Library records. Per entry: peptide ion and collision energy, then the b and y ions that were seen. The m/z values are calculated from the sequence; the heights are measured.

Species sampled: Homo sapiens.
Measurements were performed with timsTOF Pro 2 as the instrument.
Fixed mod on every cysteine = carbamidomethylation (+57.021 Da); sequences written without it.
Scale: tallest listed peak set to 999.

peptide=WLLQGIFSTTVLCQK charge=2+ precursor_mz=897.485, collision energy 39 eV
275.171 ... 449 "y2",
300.171 ... 519 "b2",
413.255 ... 331 "b3",
435.202 ... 451 "y3",
541.313 ... 280 "b4",
548.286 ... 346 "y4",
598.335 ... 379 "b5",
647.354 ... 381 "y5",
711.419 ... 464 "b6",
748.402 ... 944 "y6",
849.450 ... 175 "y7",
858.487 ... 423 "b7",
936.482 ... 999 "y8",
945.519 ... 223 "b8",
1046.567 ... 226 "b9",
1083.550 ... 690 "y9",
1147.615 ... 265 "b10",
1196.634 ... 120 "y10",
1246.683 ... 99 "b11",
1253.656 ... 414 "y11",
1359.767 ... 114 "b12",
1381.714 ... 333 "y12",
1494.798 ... 234 "y13"

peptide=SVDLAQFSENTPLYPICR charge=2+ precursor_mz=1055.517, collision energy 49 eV
302.135 ... 419 "b3",
415.219 ... 432 "b4",
486.256 ... 424 "b5",
545.286 ... 999 "y4",
614.314 ... 335 "b6",
708.350 ... 25 "y5",
761.383 ... 154 "b7",
848.415 ... 444 "b8",
918.487 ... 179 "y7",
1019.534 ... 179 "y8",
1192.548 ... 159 "b11",
1262.620 ... 187 "y10",
1349.652 ... 140 "y11",
1624.779 ... 92 "y13"

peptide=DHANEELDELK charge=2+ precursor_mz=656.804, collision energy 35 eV
253.093 ... 798 "b2",
324.130 ... 513 "b3",
389.239 ... 539 "y3",
504.266 ... 837 "y4",
567.216 ... 467 "b5",
617.350 ... 409 "y5",
696.258 ... 967 "b6",
746.393 ... 311 "y6",
809.342 ... 571 "b7",
875.436 ... 999 "y7",
924.369 ... 298 "b8",
989.479 ... 772 "y8",
1053.412 ... 837 "b9",
1060.516 ... 396 "y9",
1166.496 ... 460 "b10"

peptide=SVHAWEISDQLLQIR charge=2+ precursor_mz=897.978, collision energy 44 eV
288.203 ... 999 "y2",
324.167 ... 466 "b3",
395.204 ... 529 "b4",
416.262 ... 674 "y3",
529.346 ... 407 "y4",
581.283 ... 742 "b5",
710.326 ... 713 "b6",
770.488 ... 407 "y6",
823.410 ... 824 "b7",
885.515 ... 694 "y7",
910.442 ... 504 "b8",
972.547 ... 480 "y8",
1085.631 ... 412 "y9",
1214.674 ... 315 "y10",
1400.753 ... 228 "y11",
1471.790 ... 407 "y12"

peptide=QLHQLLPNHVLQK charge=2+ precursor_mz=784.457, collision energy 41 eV
379.209 ... 897 "b3",
388.255 ... 608 "y3",
487.324 ... 945 "y4",
507.267 ... 602 "b4",
620.352 ... 831 "b5",
624.383 ... 433 "y5",
733.436 ... 451 "b6",
738.426 ... 235 "y6",
835.478 ... 289 "y7",
944.531 ... 295 "b8",
948.562 ... 397 "y8",
1061.647 ... 999 "y9",
1180.659 ... 439 "b10",
1189.705 ... 355 "y10"